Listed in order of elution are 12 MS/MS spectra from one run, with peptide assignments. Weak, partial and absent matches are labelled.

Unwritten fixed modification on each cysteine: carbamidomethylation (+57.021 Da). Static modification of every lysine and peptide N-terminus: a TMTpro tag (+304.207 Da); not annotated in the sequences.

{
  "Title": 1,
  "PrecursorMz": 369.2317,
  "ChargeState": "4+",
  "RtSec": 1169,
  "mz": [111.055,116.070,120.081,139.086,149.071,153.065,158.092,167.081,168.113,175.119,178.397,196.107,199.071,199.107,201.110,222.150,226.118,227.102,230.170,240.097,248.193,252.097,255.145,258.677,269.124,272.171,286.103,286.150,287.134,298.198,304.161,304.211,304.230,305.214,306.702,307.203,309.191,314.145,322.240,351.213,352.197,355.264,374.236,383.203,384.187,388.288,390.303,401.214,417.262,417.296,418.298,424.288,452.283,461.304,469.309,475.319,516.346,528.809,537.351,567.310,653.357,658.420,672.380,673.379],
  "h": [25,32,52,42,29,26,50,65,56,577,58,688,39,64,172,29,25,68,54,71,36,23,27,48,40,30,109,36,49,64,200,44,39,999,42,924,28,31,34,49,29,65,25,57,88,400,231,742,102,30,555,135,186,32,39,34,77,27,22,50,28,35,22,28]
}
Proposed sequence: LGS(-18.01)PKPER 0.90
What each peak is: y1 +R = 175.119; y2 +E = 304.161; y3 +P = 401.214; y3²⁺ = 201.110; y4²⁺ +K = 417.262; y7²⁺ +GS(-18.01)P = 528.809; b1 +L = 418.298; b2 +G = 475.319; b5²⁺ +S(-18.01)PK = 537.351; y1-NH3 = 158.092; y2-H2O = 286.150; y2-NH3 = 287.134; y3-H2O = 383.203; y3-NH3 = 384.187; a1 = 390.303; a3 = 516.346; cleaved tag = 305.214

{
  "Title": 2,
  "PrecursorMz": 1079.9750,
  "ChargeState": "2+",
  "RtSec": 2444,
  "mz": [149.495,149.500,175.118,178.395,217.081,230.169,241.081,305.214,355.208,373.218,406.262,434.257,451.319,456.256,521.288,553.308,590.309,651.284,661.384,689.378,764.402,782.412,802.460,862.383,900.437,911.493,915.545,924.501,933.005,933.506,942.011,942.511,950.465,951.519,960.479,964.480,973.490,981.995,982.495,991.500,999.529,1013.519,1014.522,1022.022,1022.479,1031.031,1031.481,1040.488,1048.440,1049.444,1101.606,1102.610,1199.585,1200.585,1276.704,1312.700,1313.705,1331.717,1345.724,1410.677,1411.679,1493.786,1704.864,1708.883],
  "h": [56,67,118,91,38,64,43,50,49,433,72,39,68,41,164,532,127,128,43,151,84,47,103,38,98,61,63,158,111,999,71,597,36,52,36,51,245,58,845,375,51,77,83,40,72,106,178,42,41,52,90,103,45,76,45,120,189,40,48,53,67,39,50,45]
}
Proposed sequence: TDS(+79.97)VIIADQT(+79.97)PT(+79.97)PTR 0.98
What each peak is: y1 +R = 175.118; y3 +PT = 373.218; y5 +PT(+79.97) = 651.284; b1 +T = 406.262; b2 +D = 521.288; b5 +S(+79.97)VI = 900.437; b6 +I = 1013.519; b8 +AD = 1199.585; y3-H2O = 355.208; y4-H3PO4 = 456.256; y5-H3PO4 = 553.308; y7-H3PO4 = 862.383; y9-H3PO4 = 1048.440; b3-H3PO4 = 590.309; b4-H3PO4 = 689.378; b5-H3PO4 = 802.460; b6-H3PO4 = 915.545; b8-H3PO4 = 1101.606; b10-H3PO4 = 1410.677; cleaved tag = 305.214; b6 isotope = 1014.522; y9-H3PO4 isotope = 1049.444; b8-H3PO4 isotope = 1102.610; b10-H3PO4 isotope = 1411.679

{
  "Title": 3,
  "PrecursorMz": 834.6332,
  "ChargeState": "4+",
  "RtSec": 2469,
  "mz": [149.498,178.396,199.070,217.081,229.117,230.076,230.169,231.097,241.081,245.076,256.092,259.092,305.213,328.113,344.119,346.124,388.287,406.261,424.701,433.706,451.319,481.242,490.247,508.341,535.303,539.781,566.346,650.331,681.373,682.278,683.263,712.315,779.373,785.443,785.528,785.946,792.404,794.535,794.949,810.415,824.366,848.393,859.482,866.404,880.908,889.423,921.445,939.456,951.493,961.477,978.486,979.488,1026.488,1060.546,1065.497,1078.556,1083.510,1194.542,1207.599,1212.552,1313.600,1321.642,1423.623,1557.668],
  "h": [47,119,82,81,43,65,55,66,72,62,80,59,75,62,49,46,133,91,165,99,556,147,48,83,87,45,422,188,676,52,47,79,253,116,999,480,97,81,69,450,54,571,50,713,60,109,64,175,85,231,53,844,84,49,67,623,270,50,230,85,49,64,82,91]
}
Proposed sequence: TEDESLVENNDNIDETEGSEEDDK at M+1 0.98
What each peak is: y1 +K = 451.319; y2 +D = 566.346; y3 +D = 681.373; y4 +E = 810.415; y5 +E = 939.456; y6 +S = 1026.488; y7 +G = 1083.510; y8 +E = 1212.552; y9 +T = 1313.600; y11 +DE = 1557.668; b1 +T = 406.261; b2 +E = 535.303; b3 +D = 650.331; b4 +E = 779.373; b5 +S = 866.404; b6 +L = 979.488; b7 +V = 1078.556; b8 +E = 1207.599; b9 +N = 1321.642; y4-H2O = 792.404; y5-H2O = 921.445; y7-H2O = 1065.497; y8-H2O = 1194.542; b5-H2O = 848.393; b6-H2O = 961.477; b7-H2O = 1060.546; a6 = 951.493; internal ES-H2O = 199.070; internal ES = 217.081; internal VE = 229.117; internal ND = 230.076; internal ET = 231.097; internal EE-H2O = 241.081; internal ED = 245.076; internal EE = 259.092; internal DET-H2O = 328.113; internal NND = 344.119; internal DET = 346.124; cleaved tag = 305.213

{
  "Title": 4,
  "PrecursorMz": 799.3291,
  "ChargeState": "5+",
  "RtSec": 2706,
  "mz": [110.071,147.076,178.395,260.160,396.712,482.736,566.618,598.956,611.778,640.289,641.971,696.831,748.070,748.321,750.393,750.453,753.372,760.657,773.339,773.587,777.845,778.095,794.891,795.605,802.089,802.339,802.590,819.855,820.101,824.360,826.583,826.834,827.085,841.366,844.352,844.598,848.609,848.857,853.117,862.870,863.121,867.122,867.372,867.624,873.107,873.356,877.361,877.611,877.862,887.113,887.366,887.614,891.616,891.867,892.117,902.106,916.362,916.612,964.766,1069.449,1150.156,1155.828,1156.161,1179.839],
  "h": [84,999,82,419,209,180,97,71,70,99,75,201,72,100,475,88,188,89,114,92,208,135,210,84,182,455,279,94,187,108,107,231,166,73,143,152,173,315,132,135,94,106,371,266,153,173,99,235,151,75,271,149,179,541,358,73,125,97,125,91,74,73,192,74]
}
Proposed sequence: TRDDGDEEGLLT(+79.97)HSEEELEHS(+79.97)QDTDADDGALQ at M+1 0.30; or TRDDGDEEGLLT(+79.97)HS(+79.97)EEELEHSQDTDADDGALQ at M+1 0.25; or TRDDGDEEGLLT(+79.97)HSEEELEHSQDT(+79.97)DADDGALQ at M+1 0.20; or TRDDGDEEGLLTHS(+79.97)EEELEHS(+79.97)QDTDADDGALQ at M+1 0.05
Same sequence; the site is what is uncertain.
What each peak is (first sequence): y1 +Q = 147.076; y2 +L = 260.160; b4²⁺ = 396.712; b6²⁺ +GD = 482.736; b8²⁺ +EE = 611.778; b9²⁺ +G = 640.289; b10²⁺ +L = 696.831; b11²⁺ +L = 753.372; y9-H2O = 887.366; b12-H3PO4²⁺ = 794.891; imm H = 110.071

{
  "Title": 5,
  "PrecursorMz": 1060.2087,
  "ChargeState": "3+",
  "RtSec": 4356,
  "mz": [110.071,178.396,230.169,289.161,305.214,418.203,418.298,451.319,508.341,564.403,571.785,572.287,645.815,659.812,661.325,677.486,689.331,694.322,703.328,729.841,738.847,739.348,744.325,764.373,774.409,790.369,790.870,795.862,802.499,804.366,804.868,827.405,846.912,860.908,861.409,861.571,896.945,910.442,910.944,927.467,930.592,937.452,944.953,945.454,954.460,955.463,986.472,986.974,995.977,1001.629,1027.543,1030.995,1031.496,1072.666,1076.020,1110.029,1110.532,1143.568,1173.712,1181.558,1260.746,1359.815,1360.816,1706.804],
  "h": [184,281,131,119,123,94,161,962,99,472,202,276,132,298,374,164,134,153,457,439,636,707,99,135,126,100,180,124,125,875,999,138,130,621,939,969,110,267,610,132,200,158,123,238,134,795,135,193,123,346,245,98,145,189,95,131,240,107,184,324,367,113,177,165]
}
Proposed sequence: SSSSSSQPEHSAMLVSTAAS(+79.97)PSLIK at M+1 0.99
What each peak is: y1 +K = 451.319; y2 +I = 564.403; y3 +L = 677.486; y5 +PS = 861.571; b6 = 827.405; b7 +Q = 955.463; b9 +PE = 1181.558; b10²⁺ +H = 659.812; b11²⁺ +S = 703.328; b12²⁺ +A = 738.847; b13²⁺ +M = 804.366; b14²⁺ +L = 860.908; b15²⁺ +V = 910.442; y6-H3PO4 = 930.592; y7-H3PO4 = 1001.629; y8-H3PO4 = 1072.666; y9-H3PO4 = 1173.712; y10-H3PO4 = 1260.746; y11-H3PO4 = 1359.815; b7-H2O = 937.452; b11-H2O²⁺ = 694.322; b12-H2O²⁺ = 729.841; b16-H2O²⁺ = 944.953; b16-NH3²⁺ = 945.454; b17-NH3²⁺ = 995.977; b18-H2O²⁺ = 1030.995; b18-NH3²⁺ = 1031.496; b20-H3PO4²⁺ = 1110.029; a7 = 927.467; imm H = 110.071; cleaved tag = 305.214; b12²⁺ isotope = 739.348; b13²⁺ isotope = 804.868; b14²⁺ isotope = 861.409; b15²⁺ isotope = 910.944; b20-H3PO4²⁺ isotope = 1110.532; y11-H3PO4 isotope = 1360.816

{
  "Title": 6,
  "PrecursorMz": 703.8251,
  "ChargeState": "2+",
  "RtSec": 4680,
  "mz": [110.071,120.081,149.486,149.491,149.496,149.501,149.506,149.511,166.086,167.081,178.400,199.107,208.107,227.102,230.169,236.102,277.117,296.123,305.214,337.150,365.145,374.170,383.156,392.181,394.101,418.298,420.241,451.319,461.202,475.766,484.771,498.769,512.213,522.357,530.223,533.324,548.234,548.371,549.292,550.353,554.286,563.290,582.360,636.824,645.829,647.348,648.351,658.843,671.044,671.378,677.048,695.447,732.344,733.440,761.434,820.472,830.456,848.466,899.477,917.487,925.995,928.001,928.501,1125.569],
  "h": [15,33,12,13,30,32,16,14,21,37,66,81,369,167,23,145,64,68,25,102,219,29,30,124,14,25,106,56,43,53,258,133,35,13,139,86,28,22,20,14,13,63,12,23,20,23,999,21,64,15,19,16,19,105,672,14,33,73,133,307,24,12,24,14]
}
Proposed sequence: DIDISS(+79.97)PEF 0.99
What each peak is: y1 +F = 166.086; y3 +PE = 392.181; b1 +D = 420.241; b2 +I = 533.324; b3 +D = 648.351; b4 +I = 761.434; b5 +S = 848.466; y2-H2O = 277.117; y3-H2O = 374.170; y4-H3PO4 = 461.202; y5-H3PO4 = 548.234; b5-H2O = 830.456; b6-H3PO4 = 917.487; a4 = 733.440; a5 = 820.472; internal PE-CO = 199.107; internal PE = 227.102; internal S(+79.97)PE = 394.101; imm F = 120.081; cleaved tag = 305.214

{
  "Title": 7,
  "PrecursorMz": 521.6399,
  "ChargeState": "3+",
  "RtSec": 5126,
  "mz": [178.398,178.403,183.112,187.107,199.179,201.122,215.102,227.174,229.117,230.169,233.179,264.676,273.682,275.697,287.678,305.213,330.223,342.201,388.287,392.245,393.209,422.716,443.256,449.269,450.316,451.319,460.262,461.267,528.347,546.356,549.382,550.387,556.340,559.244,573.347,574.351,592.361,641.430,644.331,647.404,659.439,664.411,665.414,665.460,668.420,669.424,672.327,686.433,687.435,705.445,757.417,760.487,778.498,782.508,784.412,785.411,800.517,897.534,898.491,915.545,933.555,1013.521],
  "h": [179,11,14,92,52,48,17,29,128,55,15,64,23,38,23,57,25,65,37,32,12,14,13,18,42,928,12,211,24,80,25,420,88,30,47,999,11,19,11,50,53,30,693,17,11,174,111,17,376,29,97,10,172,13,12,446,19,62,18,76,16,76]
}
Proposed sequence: SS(+79.97)ILLDVK 0.98
What each peak is: y1 +K = 451.319; y2 +V = 550.387; y2²⁺ = 275.697; y3 +D = 665.414; y4 +L = 778.498; b1 +S = 392.245; b2 +S(+79.97) = 559.244; b3 +I = 672.327; b4 +L = 785.411; b5 +L = 898.491; b6 +D = 1013.521; y3-H2O = 647.404; y4-H2O = 760.487; b2-H3PO4 = 461.267; b3-H3PO4 = 574.351; b4-H3PO4 = 687.435; b5-H3PO4 = 800.517; b6-H3PO4 = 915.545; a3 = 644.331; a4 = 757.417; internal DV-CO = 187.107; internal IL-CO = 199.179; internal LD-CO = 201.122; internal DV = 215.102; internal IL = 227.174; internal LD = 229.117; internal LLD = 342.201; cleaved tag = 305.213

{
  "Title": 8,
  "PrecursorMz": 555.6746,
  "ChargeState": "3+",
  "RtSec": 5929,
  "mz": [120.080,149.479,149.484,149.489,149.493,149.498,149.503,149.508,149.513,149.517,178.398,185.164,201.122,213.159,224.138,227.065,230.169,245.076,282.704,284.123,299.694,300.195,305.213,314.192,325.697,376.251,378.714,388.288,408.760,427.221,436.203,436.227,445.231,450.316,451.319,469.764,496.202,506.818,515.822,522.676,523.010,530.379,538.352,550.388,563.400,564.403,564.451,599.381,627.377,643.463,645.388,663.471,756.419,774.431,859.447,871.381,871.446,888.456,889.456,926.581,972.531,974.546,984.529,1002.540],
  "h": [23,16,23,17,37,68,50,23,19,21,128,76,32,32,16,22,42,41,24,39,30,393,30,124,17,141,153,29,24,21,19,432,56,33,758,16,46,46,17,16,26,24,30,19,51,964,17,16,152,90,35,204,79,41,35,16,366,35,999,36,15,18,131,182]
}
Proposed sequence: AS(-18.01)SLEDLVLK 0.45; or ASS(-18.01)LEDLVLK 0.45
Same sequence; the site is what is uncertain.
What each peak is (first sequence): y1 +K = 451.319; y2 +L = 564.403; y2²⁺ = 282.704; y3 +V = 663.471; b1 +A = 376.251; b4 +S(-18.01)SL = 645.388; b5 +E = 774.431; b6 +D = 889.456; b7 +L = 1002.540; b4-H2O = 627.377; b5-H2O = 756.419; b6-H2O = 871.446; b7-H2O = 984.529; a7 = 974.546; internal LV-CO = 185.164; internal SL = 201.122; internal LV = 213.159; internal ED-H2O = 227.065; internal ED = 245.076; cleaved tag = 305.213

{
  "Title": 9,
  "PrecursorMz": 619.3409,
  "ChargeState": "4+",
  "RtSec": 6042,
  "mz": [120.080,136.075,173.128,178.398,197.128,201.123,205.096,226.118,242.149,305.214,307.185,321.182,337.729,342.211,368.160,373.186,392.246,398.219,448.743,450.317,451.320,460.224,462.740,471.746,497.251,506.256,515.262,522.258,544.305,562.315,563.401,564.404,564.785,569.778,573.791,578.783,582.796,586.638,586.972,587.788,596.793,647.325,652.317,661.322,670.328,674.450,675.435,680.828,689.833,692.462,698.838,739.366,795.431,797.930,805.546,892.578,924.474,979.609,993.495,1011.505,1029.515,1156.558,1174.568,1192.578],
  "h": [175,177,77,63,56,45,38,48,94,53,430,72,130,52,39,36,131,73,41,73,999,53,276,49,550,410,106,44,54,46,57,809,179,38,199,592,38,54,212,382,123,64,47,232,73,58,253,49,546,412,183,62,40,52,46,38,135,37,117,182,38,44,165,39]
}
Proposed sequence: SS(-18.01)TPPGESYFGVSSLQLK 0.65; or SST(-18.01)PPGESYFGVSSLQLK 0.25
Same sequence; the site is what is uncertain.
What each peak is (first sequence): y1 +K = 451.320; y2 +L = 564.404; y3 +Q = 692.462; y4 +L = 805.546; y5 +S = 892.578; y6 +S = 979.609; b1 +S = 392.246; b3 +S(-18.01)T = 562.315; b8 = 1029.515; b9 +Y = 1192.578; y3-H2O = 674.450; y3-NH3 = 675.435; b3-H2O = 544.305; b6-H2O = 795.431; b7-H2O = 924.474; b8-H2O = 1011.505; b9-H2O = 1174.568; internal YFG = 368.160; imm F = 120.080; imm Y = 136.075; cleaved tag = 305.214

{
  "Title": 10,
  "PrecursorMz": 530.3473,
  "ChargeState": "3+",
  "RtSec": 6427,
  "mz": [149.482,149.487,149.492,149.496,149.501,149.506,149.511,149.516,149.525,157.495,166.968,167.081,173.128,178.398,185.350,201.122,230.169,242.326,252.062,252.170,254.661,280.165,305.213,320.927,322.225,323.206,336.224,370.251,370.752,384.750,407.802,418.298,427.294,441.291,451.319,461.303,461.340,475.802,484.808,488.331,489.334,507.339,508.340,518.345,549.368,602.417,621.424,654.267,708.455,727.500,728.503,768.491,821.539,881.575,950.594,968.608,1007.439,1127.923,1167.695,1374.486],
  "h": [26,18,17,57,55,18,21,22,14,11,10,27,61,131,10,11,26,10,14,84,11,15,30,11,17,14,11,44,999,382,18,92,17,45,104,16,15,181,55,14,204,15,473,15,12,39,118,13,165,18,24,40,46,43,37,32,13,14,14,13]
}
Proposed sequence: LALS(-18.01)PLSLGK 0.90
What each peak is: y1 +K = 451.319; y2 +G = 508.340; y3 +L = 621.424; y4 +S = 708.455; y5 +L = 821.539; b1 +L = 418.298; b2 +A = 489.334; b3 +L = 602.417; b5 +S(-18.01)P = 768.491; b6 +L = 881.575; b7 +S = 968.608; b7-H2O = 950.594; a2 = 461.340; internal LS(-18.01)P = 280.165; cleaved tag = 305.213

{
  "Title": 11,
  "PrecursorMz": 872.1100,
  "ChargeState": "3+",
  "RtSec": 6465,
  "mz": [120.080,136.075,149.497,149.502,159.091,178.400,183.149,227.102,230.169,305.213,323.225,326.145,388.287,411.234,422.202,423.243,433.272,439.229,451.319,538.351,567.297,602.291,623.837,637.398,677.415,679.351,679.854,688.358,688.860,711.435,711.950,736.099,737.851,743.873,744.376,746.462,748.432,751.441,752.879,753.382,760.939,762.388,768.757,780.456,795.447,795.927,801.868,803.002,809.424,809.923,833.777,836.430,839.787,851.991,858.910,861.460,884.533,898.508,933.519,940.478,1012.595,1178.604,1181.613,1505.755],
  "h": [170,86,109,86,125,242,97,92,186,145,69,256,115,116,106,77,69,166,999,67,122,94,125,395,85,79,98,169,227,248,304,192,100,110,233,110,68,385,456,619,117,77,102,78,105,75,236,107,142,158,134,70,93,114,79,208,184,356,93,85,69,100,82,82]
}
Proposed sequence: REVSS(+79.97)SSNLEEIFNWK at M+1 0.60; or REVS(+79.97)SSSNLEEIFNWK at M+1 0.25; or REVSSSS(+79.97)NLEEIFNWK at M+1 0.05
Same sequence; the site is what is uncertain.
What each peak is (first sequence): y1 +K = 451.319; y2 +W = 637.398; y3 +N = 751.441; y4 +F = 898.508; b11²⁺ = 801.868; b5-H3PO4²⁺ = 423.243; b8-H3PO4²⁺ = 567.297; b9-H3PO4²⁺ = 623.837; b10-H3PO4²⁺ = 688.358; b11-H3PO4²⁺ = 752.879; b12-H3PO4²⁺ = 809.424; imm F = 120.080; imm W = 159.091; cleaved tag = 305.213; b10-H3PO4²⁺ isotope = 688.860; b11-H3PO4²⁺ isotope = 753.382; b12-H3PO4²⁺ isotope = 809.923

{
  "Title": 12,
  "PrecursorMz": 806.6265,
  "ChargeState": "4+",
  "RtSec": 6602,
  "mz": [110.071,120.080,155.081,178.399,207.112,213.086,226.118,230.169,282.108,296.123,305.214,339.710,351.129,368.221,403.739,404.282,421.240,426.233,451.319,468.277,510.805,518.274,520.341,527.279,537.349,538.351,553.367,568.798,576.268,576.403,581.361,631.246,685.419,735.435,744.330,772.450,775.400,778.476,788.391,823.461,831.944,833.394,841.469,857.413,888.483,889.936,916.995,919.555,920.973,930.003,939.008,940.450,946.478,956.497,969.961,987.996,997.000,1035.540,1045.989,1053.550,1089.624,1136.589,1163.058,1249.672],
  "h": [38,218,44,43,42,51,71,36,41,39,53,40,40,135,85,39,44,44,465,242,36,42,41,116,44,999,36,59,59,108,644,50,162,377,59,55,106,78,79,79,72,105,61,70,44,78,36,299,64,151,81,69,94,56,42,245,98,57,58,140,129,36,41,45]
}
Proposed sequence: YLPGAITS(+79.97)PDEHILT(+79.97)PDS(+79.97)SFSK 0.90; or YLPGAITS(+79.97)PDEHILT(+79.97)PDSS(+79.97)FSK 0.05
Same sequence; the site is what is uncertain.
What each peak is (first sequence): y1 +K = 451.319; y2 +S = 538.351; y3 +F = 685.419; y4 +S = 772.450; y7²⁺ +PDS(+79.97) = 576.268; b1 +Y = 468.277; b2 +L = 581.361; b4 +PG = 735.435; b6 +AI = 919.555; b12²⁺ = 833.394; b13²⁺ +I = 889.936; b14²⁺ +L = 946.478; y2-H2O = 520.341; y5-H3PO4 = 841.469; y5-H3PO4²⁺ = 421.240; y6-H3PO4 = 956.497; y7-H3PO4 = 1053.550; y7-H3PO4²⁺ = 527.279; y14-H3PO4²⁺ = 969.961; b8-H3PO4 = 1089.624; b15-H3PO4²⁺ = 987.996; a2 = 553.367; internal PG = 155.081; internal PD = 213.086; internal PGA = 226.118; imm H = 110.071; imm F = 120.080; cleaved tag = 305.214

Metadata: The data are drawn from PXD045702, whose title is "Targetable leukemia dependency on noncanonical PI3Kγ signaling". The specimen is from Homo sapiens. Sample conditions: extract: phosphopeptide enrichment (Fe-NTA). Digest: trypsin. The spectra come from Orbitrap Fusion Lumos, and fragmentation was by HCD.